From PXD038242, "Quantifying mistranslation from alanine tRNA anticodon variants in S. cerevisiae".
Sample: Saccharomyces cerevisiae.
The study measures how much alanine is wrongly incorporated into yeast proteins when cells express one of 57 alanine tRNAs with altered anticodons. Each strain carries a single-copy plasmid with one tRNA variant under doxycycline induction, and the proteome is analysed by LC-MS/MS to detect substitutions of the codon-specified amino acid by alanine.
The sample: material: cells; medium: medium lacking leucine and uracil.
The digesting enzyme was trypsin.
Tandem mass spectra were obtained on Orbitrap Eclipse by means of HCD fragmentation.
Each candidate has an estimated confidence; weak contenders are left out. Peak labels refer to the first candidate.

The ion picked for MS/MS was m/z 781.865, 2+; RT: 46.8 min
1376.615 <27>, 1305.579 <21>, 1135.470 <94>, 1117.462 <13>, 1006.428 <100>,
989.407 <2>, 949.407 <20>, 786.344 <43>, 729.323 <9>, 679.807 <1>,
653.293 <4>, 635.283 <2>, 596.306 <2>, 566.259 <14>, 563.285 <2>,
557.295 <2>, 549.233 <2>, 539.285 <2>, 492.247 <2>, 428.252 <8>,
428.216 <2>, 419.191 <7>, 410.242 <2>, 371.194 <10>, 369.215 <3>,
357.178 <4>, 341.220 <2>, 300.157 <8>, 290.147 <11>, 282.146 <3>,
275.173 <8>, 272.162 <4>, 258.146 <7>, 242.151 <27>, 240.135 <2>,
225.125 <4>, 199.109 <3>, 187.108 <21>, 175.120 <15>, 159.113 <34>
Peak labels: {"1006.428": "y8", "1135.470": "y9", "786.344": "y6", "159.113": "a2", "1376.615": "y11", "242.151": "int(AK[Acetyl])", "1305.579": "y10", "187.108": "b2", "949.407": "y7", "175.120": "y1", "566.259": "y4", "1117.462": "y9-H2O", "290.147": "y2", "371.194": "int(AK[Acetyl]E)", "729.323": "y5", "428.252": "b4", "300.157": "int(K[Acetyl]E)", "419.191": "y3", "258.146": "b3", "272.162": "int(K[Acetyl]E-CO)", "653.293": "y10++", "357.178": "int(K[Acetyl]EG)", "282.146": "int(K[Acetyl]E-H2O)", "989.407": "y8-NH3", "428.216": "int(AK[Acetyl]EG)", "557.295": "b5", "410.242": "b4-H2O", "341.220": "int(VAK[Acetyl])", "549.233": "y4-NH3", "539.285": "b5-H2O", "240.135": "b3-H2O", "596.306": "b6-H2O", "679.807": "y11-H2O++"}
Peptide call: SVAK[Acetyl]EGYGYFEDR
Assignment confidence: almost certain
Runners-up: n/a
Matched intensity: 96%
Bonds covered: 11 of 12
From protein: Glutamine synthetase (GLN1, P32288)
Organism: Saccharomyces cerevisiae
Neutral mass: 1561.715 Da